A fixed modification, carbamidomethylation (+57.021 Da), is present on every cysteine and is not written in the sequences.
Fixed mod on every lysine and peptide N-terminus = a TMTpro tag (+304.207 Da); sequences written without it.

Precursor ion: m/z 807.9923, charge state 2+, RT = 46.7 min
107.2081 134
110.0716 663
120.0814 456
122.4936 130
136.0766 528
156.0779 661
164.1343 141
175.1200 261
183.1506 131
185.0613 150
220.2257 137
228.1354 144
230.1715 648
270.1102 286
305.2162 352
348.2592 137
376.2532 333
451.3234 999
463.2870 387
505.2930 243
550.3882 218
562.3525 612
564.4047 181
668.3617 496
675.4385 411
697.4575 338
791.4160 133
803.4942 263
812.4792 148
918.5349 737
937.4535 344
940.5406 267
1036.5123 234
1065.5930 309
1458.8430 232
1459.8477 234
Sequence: ASVIQDFVK
ID confidence: very strong
Theoretical neutral mass: 1613.9638 Da
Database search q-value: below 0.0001
Protein's organism: Mus musculus
Precursor neutral mass: 1613.970 Da
Labelled peaks: 120.0814 -> immonium F | 305.2162 -> cleaved tag | 348.2592 -> a1 | 376.2532 -> b1 | 451.3234 -> y1 | 463.2870 -> b2 | 550.3882 -> y2 | 562.3525 -> b3 | 675.4385 -> b4 | 697.4575 -> y3 | 803.4942 -> b5 | 812.4792 -> y4 | 918.5349 -> b6 | 940.5406 -> y5 | 1065.5930 -> b7

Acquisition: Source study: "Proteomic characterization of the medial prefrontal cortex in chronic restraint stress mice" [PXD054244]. Source species: Mus musculus. Sample conditions: material: medial prefrontal cortex. Protease: trypsin. The mass spectrometer was Orbitrap Fusion Lumos.